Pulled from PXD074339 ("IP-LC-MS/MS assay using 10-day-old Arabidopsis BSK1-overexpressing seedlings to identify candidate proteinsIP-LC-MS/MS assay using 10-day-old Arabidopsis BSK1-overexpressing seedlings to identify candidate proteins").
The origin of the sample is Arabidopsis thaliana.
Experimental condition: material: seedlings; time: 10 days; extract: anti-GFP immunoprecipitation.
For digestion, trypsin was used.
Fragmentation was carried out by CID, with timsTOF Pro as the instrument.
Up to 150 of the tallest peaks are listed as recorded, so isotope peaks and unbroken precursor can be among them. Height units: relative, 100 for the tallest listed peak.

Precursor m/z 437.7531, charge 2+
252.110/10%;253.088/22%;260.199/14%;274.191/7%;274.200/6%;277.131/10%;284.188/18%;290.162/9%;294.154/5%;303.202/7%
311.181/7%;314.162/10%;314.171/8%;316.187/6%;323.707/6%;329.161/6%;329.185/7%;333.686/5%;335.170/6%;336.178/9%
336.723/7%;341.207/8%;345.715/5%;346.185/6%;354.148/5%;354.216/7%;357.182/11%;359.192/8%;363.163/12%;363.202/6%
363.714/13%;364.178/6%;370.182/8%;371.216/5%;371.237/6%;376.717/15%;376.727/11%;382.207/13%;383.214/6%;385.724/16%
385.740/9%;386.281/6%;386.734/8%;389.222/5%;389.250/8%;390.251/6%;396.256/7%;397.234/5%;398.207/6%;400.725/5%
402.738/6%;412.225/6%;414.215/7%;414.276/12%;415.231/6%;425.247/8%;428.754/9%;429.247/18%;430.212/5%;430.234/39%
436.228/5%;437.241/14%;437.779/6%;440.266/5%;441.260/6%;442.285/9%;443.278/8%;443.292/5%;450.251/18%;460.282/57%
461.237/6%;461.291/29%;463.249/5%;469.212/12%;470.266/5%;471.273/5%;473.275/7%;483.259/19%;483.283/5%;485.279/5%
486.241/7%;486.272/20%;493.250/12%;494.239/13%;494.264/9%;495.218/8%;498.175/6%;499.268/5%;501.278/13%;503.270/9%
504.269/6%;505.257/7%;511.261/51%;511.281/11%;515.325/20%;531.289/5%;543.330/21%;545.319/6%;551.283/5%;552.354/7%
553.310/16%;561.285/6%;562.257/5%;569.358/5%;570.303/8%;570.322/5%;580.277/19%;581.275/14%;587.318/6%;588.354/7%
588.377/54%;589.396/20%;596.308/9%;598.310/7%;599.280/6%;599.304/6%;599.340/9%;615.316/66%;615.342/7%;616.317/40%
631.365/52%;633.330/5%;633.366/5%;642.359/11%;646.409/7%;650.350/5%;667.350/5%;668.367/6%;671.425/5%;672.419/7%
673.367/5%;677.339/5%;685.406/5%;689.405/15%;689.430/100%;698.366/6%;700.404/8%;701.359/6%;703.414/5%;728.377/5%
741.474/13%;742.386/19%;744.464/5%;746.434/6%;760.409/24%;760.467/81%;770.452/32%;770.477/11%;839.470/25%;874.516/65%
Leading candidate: NATKAEIK (prob. 99%)
PTMs: none | Chemical formula: C37H67N11O13 | Mass error: -0.4 ppm | Share of listed intensity explained: 28% | Cleavages seen: 6 of 7 | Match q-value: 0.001 | Measured neutral mass: 873.492 Da
Fragment assignments: 260.199: y2, 460.282: y4, 588.377: y5, 689.430: y6, 760.467: y7, 415.231: b4, 486.272: b5, 615.316: b6, 371.237: y3-H2O, 398.207: b4-NH3, 587.318: a6, 428.754: p-H2O++, 429.247: p-NH3++, 329.185: internal KAE, 430.234: internal TKAE, 616.317: b6 isotope